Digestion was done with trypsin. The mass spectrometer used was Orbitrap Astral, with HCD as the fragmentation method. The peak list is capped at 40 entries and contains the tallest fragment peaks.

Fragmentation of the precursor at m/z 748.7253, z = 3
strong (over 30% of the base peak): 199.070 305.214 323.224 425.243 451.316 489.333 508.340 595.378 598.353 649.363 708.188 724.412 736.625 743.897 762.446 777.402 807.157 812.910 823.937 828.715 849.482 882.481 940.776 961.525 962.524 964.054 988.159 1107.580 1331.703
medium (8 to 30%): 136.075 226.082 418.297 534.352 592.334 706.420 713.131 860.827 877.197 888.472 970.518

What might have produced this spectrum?
(tmtpro)-LAC(cam)LSEEGNEIESGK(tmtpro) - 99%

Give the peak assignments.
m/z 305.214: whole tag
m/z 418.297: b1
m/z 451.316: y1
m/z 489.333: b2
m/z 508.340: y2
m/z 649.363: b3
m/z 724.412: y4
m/z 762.446: b4
m/z 849.482: b5

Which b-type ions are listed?
b1, b2, b3, b4 and b5.

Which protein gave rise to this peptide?
Exosome complex exonuclease RRP44 (DIS3, Q9Y2L1), residues 211 to 225.

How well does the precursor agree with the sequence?
Theoretical m/z = 748.7273, thus error = -2.7 ppm.

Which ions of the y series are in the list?
y1, y2 and y4.